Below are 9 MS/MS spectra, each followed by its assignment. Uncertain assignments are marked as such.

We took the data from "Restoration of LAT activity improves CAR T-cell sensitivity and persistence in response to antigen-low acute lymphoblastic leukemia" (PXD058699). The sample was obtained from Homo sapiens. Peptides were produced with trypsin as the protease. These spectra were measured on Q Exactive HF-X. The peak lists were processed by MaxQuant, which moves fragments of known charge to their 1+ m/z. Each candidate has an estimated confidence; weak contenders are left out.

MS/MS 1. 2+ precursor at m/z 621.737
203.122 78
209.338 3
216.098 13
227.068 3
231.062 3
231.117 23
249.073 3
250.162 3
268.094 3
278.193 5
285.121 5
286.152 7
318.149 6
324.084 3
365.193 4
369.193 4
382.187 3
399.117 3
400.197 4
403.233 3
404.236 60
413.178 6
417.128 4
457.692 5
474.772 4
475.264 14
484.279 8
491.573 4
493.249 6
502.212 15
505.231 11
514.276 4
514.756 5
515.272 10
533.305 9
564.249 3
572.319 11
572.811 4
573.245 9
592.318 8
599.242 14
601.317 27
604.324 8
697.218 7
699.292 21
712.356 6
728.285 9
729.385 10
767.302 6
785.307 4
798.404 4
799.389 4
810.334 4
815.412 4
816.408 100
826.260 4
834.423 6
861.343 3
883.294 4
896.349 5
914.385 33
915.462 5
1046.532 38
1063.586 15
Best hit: MVSQS(+79.97)QPGS(+79.97)R(+6.02)
Confidence in the match: 95%
Measured neutral mass: 1241.459 Da
Stretches of unproven order: M1-V2, Q4-Q6, P7-R10
Ion assignments:
203.122 → a2+
404.236 → y4-H3PO4+
914.385 → y8-H3PO4+
231.117 → b2+
699.292 → y6-H3PO4+
502.212 → y4+
318.149 → b3+
457.692 → y8-H3PO4++
250.162 → y2-H3PO4+

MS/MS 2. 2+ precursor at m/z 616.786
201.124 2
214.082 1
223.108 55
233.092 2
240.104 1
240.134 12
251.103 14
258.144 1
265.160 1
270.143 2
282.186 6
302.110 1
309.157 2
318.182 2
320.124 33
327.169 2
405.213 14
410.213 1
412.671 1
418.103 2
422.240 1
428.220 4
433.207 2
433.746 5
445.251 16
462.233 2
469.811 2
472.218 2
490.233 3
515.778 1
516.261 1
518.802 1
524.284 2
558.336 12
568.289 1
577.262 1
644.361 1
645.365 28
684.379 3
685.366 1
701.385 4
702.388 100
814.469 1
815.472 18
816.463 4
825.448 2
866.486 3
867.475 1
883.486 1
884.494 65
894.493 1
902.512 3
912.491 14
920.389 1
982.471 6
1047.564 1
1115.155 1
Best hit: SYS(+79.97)LGSIYTR(+6.02)
Confidence in the match: 99%
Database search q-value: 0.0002
Measured neutral mass: 1231.557 Da
Stretches of unproven order: S1-Y2, T9-R10
Ion assignments:
702.388 → y6+
884.494 → y8-H3PO4+
223.108 → a2+
320.124 → b3-H3PO4+
645.365 → y5+
815.472 → y7+
445.251 → y3+
251.103 → b2+
240.134 → internal-LGS-H2O
558.336 → y4+
982.471 → y8+
282.186 → y2+
428.220 → y3-NH3+
684.379 → y6-H2O+
490.233 → b5-H3PO4+
524.284 → y9-H3PO4++
418.103 → b3+
433.207 → b4-H3PO4+
233.092 → b2-H2O+
201.124 → internal-SI
1047.564 → y9-H3PO4+
258.144 → internal-LGS
577.262 → b6-H3PO4+
685.366 → y6-NH3+
265.160 → y2-NH3+

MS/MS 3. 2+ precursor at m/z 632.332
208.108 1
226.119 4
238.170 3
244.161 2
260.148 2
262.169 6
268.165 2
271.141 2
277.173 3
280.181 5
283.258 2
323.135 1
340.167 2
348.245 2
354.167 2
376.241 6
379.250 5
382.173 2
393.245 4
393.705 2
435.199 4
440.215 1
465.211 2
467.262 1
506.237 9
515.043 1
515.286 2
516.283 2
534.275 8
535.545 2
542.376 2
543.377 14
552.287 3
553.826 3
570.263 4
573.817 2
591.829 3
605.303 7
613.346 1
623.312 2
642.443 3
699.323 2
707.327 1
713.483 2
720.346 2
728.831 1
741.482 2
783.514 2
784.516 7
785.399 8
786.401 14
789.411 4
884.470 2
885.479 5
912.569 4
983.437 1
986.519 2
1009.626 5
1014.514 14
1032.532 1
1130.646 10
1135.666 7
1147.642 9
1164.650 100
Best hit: S(+79.97)SPQAAVPYK(+4.03)K(+4.03)
Confidence in the match: 55%
Lower-ranked matches: SS(+79.97)PQAAVPYK(+4.03)K(+4.03) 35%
Measured neutral mass: 1262.649 Da
Ion assignments (top candidate):
543.377 → y4+
784.516 → y7+
1009.626 → y9+
912.569 → y8+
642.443 → y5+
713.483 → y6+
283.258 → y2+
623.312 → b7-H3PO4+
382.173 → b4-H3PO4+

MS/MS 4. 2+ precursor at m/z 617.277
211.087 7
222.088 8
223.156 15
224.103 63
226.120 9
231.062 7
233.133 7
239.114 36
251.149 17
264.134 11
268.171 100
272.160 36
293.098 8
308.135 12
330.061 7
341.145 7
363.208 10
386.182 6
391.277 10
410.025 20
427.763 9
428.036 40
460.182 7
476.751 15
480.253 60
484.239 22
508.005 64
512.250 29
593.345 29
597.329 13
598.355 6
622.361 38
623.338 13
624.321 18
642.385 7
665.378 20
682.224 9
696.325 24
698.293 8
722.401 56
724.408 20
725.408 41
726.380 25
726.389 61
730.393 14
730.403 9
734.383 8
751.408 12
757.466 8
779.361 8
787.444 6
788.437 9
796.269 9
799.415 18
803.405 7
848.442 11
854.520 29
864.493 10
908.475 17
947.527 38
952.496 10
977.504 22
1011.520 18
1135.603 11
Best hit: SAS(+79.97)WGSADQLK(+4.03)
Confidence in the match: 40%
Lower-ranked matches: S(+79.97)ASWGSADQLK(+4.03) 25%; something unlisted 35%
Measured neutral mass: 1232.539 Da
Ion assignments (top candidate):
722.401 → y7+
977.504 → y9-H3PO4+
665.378 → y6+
908.475 → y8+

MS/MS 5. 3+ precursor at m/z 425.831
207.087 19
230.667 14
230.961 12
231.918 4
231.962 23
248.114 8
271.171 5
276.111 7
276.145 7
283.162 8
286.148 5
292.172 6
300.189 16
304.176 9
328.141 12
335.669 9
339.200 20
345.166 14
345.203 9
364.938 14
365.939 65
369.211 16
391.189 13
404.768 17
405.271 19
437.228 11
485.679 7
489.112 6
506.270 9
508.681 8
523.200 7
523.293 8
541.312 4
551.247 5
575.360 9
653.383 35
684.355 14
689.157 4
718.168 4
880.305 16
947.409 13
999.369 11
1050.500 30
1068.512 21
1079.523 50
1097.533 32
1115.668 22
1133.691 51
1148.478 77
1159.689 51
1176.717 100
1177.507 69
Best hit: S(+79.97)HS(+79.97)DNDR(+6.02)FK(+4.03)
Confidence in the match: 90%
Measured neutral mass: 1274.471 Da
Stretches of unproven order: S1-D4, R7-K9
Ion assignments:
207.087 → b2-H3PO4+
880.305 → b7-H3PO4+
230.667 → y3++
437.228 → y7-H3PO4++
575.360 → y4+
345.203 → y5++
489.112 → b4-H3PO4+

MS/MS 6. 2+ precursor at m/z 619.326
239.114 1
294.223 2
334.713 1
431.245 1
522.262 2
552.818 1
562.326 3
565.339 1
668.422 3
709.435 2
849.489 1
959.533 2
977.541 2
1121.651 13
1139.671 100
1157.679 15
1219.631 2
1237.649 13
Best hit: R(+6.02)QAS(+79.97)LSQSIR(+6.02)
Confidence in the match: 85%
Lower-ranked matches: something unlisted 15%
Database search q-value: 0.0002
Measured neutral mass: 1236.637 Da
Stretches of unproven order: R1-S4, L5-S8, I9-R10
Ion assignments:
1237.649 → parent+
709.435 → y6+
977.541 → y9-H3PO4+
959.533 → b9-H3PO4+
294.223 → y2+
431.245 → b4-H3PO4+
849.489 → y8-H3PO4+

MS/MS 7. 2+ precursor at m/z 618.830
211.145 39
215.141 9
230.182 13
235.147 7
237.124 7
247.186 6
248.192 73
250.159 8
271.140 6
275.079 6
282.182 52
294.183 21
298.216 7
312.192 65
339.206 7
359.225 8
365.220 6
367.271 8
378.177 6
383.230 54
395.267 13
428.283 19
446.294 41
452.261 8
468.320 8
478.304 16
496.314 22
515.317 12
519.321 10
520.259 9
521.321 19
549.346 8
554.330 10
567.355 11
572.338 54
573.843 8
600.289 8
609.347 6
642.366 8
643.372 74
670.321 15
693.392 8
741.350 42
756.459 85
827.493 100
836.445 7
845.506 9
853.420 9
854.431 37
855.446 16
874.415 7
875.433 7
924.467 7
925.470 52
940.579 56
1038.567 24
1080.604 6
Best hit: TPLALAGS(+79.97)PTPK(+4.03)
Confidence in the match: 95%
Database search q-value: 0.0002
Measured neutral mass: 1235.645 Da
Stretches of unproven order: T1-P2, G7-S8, P9-T10, P11-K12
Ion assignments:
827.493 → y9-H3PO4+
756.459 → y8-H3PO4+
643.372 → y7-H3PO4+
248.192 → y2+
312.192 → b3+
940.579 → y10-H3PO4+
572.338 → y6-H3PO4+
383.230 → b4+
925.470 → y9+
282.182 → internal-PLA
741.350 → y7+
446.294 → y4+
211.145 → internal-PL
854.431 → y8+
1038.567 → y10+
496.314 → b5+
294.183 → b3-H2O+
428.283 → y4-H2O+
478.304 → b5-H2O+
670.321 → y6+
230.182 → y2-H2O+
395.267 → internal-PLAL
515.317 → y5-H3PO4+
567.355 → b6+
519.321 → y11-H3PO4++
693.392 → b8-H3PO4+
549.346 → b6-H2O+
468.320 → a5+
365.220 → b4-H2O+

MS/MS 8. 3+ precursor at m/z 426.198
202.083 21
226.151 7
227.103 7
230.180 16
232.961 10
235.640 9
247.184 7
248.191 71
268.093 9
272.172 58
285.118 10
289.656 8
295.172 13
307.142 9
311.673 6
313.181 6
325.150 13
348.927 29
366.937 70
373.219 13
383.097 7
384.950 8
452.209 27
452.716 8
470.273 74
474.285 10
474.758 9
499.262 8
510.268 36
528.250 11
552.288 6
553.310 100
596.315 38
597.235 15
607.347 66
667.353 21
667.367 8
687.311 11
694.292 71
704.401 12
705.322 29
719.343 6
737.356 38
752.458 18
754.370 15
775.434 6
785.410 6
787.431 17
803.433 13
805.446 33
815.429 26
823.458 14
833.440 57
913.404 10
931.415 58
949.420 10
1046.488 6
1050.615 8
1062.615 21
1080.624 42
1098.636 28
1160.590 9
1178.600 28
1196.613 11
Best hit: R(+6.02)GS(+79.97)R(+6.02)SS(+79.97)PEPK(+4.03)
Confidence in the match: 30%
Lower-ranked matches: R(+6.02)GSR(+6.02)S(+79.97)S(+79.97)PEPK(+4.03) 15%; R(+6.02)GS(+79.97)R(+6.02)S(+79.97)SPEPK(+4.03) 5%; something unlisted 50%
Measured neutral mass: 1275.572 Da
Ion assignments (top candidate):
248.191 → y2+
931.415 → b8-H3PO4+
705.322 → b6-H3PO4+
230.180 → y2-H2O+
474.285 → y4+
226.151 → b4-H3PO4++

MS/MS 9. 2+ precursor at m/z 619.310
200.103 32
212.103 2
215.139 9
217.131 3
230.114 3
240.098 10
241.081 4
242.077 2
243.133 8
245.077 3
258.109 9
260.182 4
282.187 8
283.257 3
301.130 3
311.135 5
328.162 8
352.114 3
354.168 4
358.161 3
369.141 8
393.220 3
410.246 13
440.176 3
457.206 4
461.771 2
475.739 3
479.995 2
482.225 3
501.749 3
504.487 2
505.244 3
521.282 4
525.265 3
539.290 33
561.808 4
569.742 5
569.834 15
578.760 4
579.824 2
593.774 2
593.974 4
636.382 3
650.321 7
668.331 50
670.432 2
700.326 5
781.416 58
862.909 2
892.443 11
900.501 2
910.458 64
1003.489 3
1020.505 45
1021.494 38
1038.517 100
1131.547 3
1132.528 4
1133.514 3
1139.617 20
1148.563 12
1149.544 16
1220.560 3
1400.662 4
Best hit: AQQELEEQTR(+6.02)
Confidence in the match: 99%
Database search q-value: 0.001
Measured neutral mass: 1236.605 Da
Stretches of unproven order: A1-Q2, T9-R10
Ion assignments:
1038.517 → y8+
910.458 → y7+
781.416 → y6+
668.331 → y5+
1020.505 → y8-H2O+
1021.494 → y8-NH3+
539.290 → y4+
200.103 → b2+
1149.544 → y9-NH3+
410.246 → y3+
1148.563 → y9-H2O+
892.443 → y7-H2O+
240.098 → internal-QE-H2O
258.109 → internal-QE
215.139 → internal-EL-CO
282.187 → y2+
243.133 → internal-EL
328.162 → b3+
650.321 → y5-H2O+
311.135 → b3-NH3+
457.206 → b4+
521.282 → y4-H2O+
393.220 → y3-NH3+
230.114 → internal-QT
440.176 → b4-NH3+
212.103 → internal-QT-H2O